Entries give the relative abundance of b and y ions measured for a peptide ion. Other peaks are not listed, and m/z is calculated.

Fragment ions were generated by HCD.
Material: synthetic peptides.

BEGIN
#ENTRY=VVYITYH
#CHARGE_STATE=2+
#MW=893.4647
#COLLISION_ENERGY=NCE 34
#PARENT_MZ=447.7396
156.0768   100 y1, 199.1441   23 b2, 319.1401   44 y2, 420.1878   39 y3, 533.2719   15 y4
696.3351   28 y5, 795.4036   3 y6
END

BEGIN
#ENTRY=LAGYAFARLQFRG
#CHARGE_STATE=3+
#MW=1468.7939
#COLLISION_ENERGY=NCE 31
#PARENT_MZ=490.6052
185.1284   10 b2, 242.1499   3 b3, 424.2485   2 y7^2, 497.7827   5 y8^2, 533.3013   16 y9^2
614.8329   8 y10^2, 620.3515   2 y5, 643.3436   100 y11^2, 678.8622   67 y12^2
END

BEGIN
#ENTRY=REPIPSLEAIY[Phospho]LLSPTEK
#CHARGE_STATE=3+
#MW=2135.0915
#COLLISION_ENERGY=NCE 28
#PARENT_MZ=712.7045
147.1128   9 y1, 397.2320   11 b7^2, 461.7533   36 b8^2, 474.2558   66 y4, 496.2878   62 b4
497.2718   43 b9^2, 553.8138   11 b10^2, 561.2878   100 y5, 572.2885   35 y9^2, 607.8071   14 y10^2
674.3719   36 y6, 675.3287   60 b11^2, 680.3726   8 b6, 787.4560   28 y7, 793.4567   29 b7
922.4993   63 b8, 993.5364   69 b9, 1030.4856   86 y8, 1106.6205   11 b10, 1143.5697   43 y9
1214.6068   14 y10
END

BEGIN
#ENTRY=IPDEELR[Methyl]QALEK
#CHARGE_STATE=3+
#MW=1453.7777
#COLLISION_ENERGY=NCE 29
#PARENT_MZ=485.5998
147.1128   6 y1, 211.1441   1 b2, 276.1554   3 y2, 389.2395   1 y3, 436.2716   5 y7^2
500.7929   2 y8^2, 533.7800   4 b9^2, 565.3142   12 y9^2, 622.8277   29 y10^2, 671.3541   100 y11^2
1066.5527   4 b9
END

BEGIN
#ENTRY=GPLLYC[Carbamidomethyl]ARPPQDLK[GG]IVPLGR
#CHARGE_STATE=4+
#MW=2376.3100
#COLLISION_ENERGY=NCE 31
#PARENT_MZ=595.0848
155.0815   30 b2, 175.1190   8 y1, 221.6423   14 y4^2, 232.1404   3 y2, 268.1656   33 b3
271.1765   3 y5^2, 345.2245   4 y3, 381.2496   9 b4, 442.2773   100 y4, 448.7874   4 y7^2
505.3295   3 y8^2, 534.9861   3 y13^3, 541.3456   33 y5, 544.3130   5 b5, 563.2973   3 b10^2
575.3031   4 b14^3, 612.0087   4 y15^3, 654.4297   35 y6, 666.3632   19 y16^3, 704.0579   6 y17^3
723.9250   13 y12^2, 741.7526   5 y18^3, 801.9756   9 y13^2, 837.4941   12 y14^2, 862.4510   7 b14^2
896.5676   4 y7, 917.5095   23 y15^2, 918.9931   6 b15^2, 931.4818   9 b8, 999.0411   9 y16^2
END

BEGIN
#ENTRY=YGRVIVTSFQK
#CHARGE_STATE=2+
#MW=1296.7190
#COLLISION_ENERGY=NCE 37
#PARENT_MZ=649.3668
147.1128   65 y1, 221.0921   5 b2, 275.1714   23 y2, 344.7107   4 b6^2, 377.1932   28 b3
395.2345   6 b7^2, 422.2398   17 y3, 438.7505   4 b8^2, 476.2616   13 b4, 509.2718   12 y4
589.3456   36 b5, 610.3195   13 y5, 688.4141   47 b6, 709.3879   8 y6, 789.4617   31 b7
822.4720   5 y7, 876.4938   100 b8, 921.5404   3 y8, 1023.5622   68 b9, 1151.6207   30 b10
END

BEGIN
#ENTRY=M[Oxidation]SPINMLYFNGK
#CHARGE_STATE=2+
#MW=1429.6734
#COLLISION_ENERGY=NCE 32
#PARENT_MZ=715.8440
147.1128   18 y1, 204.1343   39 y2, 235.0747   78 b2, 318.1772   46 y3, 332.1275   13 b3
445.2115   7 b4, 465.2456   56 y4, 559.2545   4 b5, 598.8102   45 y10^2, 628.3090   81 y5
690.2949   9 b6, 741.3930   56 y6, 803.3790   3 b7, 872.4335   36 y7, 986.4764   100 y8
1099.5604   27 y9, 1196.6133   69 y10, 1283.6453   6 y11
END

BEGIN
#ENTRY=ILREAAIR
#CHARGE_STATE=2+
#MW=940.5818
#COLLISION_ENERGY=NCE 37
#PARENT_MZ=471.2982
175.1190   100 y1, 227.1754   12 b2, 288.2030   5 y2, 327.7003   1 b6^2, 358.2141   12 y6^2
359.2401   8 y3, 383.2765   13 b3, 414.7561   15 y7^2, 430.2773   29 y4, 512.3191   7 b4
559.3198   47 y5, 583.3562   18 b5, 654.3933   88 b6, 715.4210   2 y6, 767.4774   19 b7
END

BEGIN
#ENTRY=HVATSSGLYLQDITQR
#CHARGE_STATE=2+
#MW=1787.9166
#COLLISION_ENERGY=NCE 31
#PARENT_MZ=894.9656
175.1190   9 y1, 237.1346   74 b2, 303.1775   2 y2, 308.1717   10 b3, 404.2252   6 y3
409.2194   4 b4, 496.2514   2 b5, 517.3093   22 y4, 583.2834   2 b6, 632.3362   6 y5
640.3049   2 b7, 753.3890   5 b8, 760.3948   7 y6, 873.4789   11 y7, 916.4523   5 b9
1029.5364   3 b10, 1036.5422   16 y8, 1149.6262   6 y9, 1157.5950   2 b11, 1206.6477   15 y10
1272.6219   3 b12, 1293.6797   17 y11, 1380.7118   21 y12, 1385.7059   2 b13, 1481.7594   29 y13
1552.7965   100 y14, 1651.8650   13 y15
END

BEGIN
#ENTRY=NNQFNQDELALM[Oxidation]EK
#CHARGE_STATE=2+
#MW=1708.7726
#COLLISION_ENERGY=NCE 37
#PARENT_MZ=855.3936
147.1128   19 y1, 229.0931   90 b2, 276.1554   30 y2, 357.1517   83 b3, 423.1908   100 y3
504.2201   14 b4, 536.2748   64 y4, 607.3120   64 y5, 618.2631   5 b5, 720.3961   21 y6
746.3217   2 b6, 849.4387   13 y7, 964.4656   17 y8, 990.3912   1 b8, 1092.5242   6 y9
1206.5671   11 y10, 1353.6355   5 y11
END

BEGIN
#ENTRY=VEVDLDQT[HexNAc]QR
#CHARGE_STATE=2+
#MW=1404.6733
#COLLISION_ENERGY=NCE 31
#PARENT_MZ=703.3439
175.1190   9 y1, 229.1183   100 b2, 303.1775   5 y2, 328.1867   10 b3, 443.2137   13 b4
556.2977   2 b5, 607.3046   6 y3, 671.3246   1 b6, 735.3632   11 y4, 850.3901   21 y5
963.4742   12 y6, 1078.5011   34 y7, 1177.5696   38 y8, 1306.6121   1 y9
END

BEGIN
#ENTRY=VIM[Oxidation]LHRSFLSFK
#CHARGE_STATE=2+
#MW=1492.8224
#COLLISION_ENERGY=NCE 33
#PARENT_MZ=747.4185
147.1128   100 y1, 213.1598   40 b2, 294.1812   60 y2, 360.1952   53 b3, 381.2133   87 y3
473.2792   13 b4, 494.2973   27 y4, 500.7735   20 b8^2, 511.2825   13 y8^2, 557.3155   27 b9^2
567.8246   27 y9^2, 600.8315   47 b10^2, 641.3423   60 y10^2, 697.8843   33 y11^2, 728.3978   20 y6
853.4713   13 b7, 884.4988   27 y7, 1000.5397   27 b8, 1021.5578   60 y8, 1113.6238   40 b9
1134.6418   33 y9, 1200.6558   20 b10, 1281.6772   27 y10, 1347.7242   13 b11
END